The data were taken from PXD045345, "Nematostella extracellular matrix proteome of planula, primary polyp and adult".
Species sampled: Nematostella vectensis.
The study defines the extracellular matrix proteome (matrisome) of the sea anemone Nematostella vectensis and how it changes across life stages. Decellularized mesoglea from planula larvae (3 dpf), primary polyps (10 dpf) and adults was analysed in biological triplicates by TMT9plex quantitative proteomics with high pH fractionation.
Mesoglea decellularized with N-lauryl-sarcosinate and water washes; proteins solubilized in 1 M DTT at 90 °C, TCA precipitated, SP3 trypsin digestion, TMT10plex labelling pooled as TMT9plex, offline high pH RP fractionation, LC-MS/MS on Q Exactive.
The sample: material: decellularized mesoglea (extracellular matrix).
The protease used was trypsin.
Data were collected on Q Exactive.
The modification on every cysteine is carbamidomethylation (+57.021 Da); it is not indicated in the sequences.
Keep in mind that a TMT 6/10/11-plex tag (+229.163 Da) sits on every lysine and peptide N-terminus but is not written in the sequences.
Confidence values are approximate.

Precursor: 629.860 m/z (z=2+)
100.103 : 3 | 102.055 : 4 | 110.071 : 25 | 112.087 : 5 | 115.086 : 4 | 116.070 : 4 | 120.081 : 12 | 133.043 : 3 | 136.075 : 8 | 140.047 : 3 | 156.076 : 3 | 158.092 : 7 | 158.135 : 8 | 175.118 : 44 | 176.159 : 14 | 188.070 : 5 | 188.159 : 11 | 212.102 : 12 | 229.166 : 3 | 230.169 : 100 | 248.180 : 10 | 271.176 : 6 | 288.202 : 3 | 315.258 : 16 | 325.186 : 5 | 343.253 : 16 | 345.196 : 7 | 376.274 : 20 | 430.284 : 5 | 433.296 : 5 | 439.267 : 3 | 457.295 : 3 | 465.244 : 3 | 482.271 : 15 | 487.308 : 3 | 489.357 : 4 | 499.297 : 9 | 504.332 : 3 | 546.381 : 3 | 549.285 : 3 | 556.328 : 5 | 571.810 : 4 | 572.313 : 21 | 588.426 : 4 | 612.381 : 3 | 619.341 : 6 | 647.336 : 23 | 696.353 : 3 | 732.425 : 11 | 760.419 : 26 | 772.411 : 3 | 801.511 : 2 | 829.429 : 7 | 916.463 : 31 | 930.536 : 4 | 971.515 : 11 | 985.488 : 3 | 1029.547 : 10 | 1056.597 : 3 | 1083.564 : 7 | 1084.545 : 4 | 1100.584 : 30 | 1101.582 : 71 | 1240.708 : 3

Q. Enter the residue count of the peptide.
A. It has 9 residues.

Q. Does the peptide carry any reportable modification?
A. Negative.

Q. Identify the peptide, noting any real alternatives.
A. ISGCLPNLR (secure, 99%)

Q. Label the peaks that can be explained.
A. 112.087 (imm R-NH3), 133.043 (imm C(cam)), 158.092 (y(1)-NH3), 175.118 (y(1)), 230.169 (intact tag), 271.176 (y(2)-NH3), 288.202 (y(2)), 315.258 (a(1)), 325.186 (internal LPN), 343.253 (b(1)), 430.284 (b(2)), 482.271 (y(4)-NH3), 487.308 (b(3)), 499.297 (y(4)), 612.381 (y(5)), 619.341 (a(4)), 647.336 (b(4)), 732.425 (a(5)), 760.419 (b(5)), 772.411 (y(6)), 829.429 (y(7)), 916.463 (y(8)), 971.515 (b(7))

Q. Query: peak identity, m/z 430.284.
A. mz=430.284; ion=b(2); description=the first 2 residues (IS), charge 1+

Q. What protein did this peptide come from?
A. Leucine-rich melanocyte differentiation-associated protein (NEMVEDRAFT_v1g92254, A7RSR9), residues 92 to 100.

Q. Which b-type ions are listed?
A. b1, b2, b3, b4, b5 and b7.